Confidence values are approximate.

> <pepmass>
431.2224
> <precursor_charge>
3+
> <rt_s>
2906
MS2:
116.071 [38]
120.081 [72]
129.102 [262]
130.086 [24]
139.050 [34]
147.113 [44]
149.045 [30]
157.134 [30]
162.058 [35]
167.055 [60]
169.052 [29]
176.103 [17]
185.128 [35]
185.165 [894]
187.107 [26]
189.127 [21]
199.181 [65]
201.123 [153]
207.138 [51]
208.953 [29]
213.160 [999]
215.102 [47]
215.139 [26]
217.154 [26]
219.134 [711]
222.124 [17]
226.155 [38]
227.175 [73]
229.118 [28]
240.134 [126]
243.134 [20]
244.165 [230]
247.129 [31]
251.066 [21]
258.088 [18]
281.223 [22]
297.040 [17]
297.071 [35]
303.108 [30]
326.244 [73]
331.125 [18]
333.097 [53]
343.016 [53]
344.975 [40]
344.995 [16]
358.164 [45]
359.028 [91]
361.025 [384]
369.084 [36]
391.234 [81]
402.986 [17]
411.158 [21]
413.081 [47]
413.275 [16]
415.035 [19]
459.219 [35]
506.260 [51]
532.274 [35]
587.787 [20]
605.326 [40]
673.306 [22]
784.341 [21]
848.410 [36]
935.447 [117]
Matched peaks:
147.113,y1+ +K
244.165,y2+ +P
391.234,y3+ +F
506.260,y4+ +N[Deamidated]
605.326,y5+ +V
848.410,y8+ +GGE
935.447,y9+ +S
532.274,y10++ +K
229.118,b2+ +VE
129.102,y1-H2O+
130.086,y1-NH3+
226.155,y2-H2O+
459.219,y9-H2O++
587.787,y11-H2O++
201.123,a2+
120.081,immonium F
Best hit: VEKSGGEVN[Deamidated]FPK
Est. probability: 99%
Mass error: -0.2 ppm
Share of listed intensity explained: 22%
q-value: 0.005
Taxon: Arabidopsis thaliana
Precursor neutral mass: 1290.645 Da
Residues whose order the peaks leave open: V1-E2, G5-E7

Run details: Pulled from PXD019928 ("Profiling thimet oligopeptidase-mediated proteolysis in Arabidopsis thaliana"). Sample organism: Arabidopsis thaliana. Label-free peptidomics compares the endogenous leaf peptidome of wild-type Arabidopsis (Col-0) with a top1top2 thimet oligopeptidase double knockout to find putative TOP substrates in vivo. Three biological replicates per genotype were grown for 6 weeks and leaves harvested. Sample details: strain: Col-0; material: leaf (rosette); time: 6 weeks; extract: TCA/acetone extract, SCX peptide enrichment. Peptides were produced with trypsin as the protease. What were the spectra measured on? Q Exactive HF-X.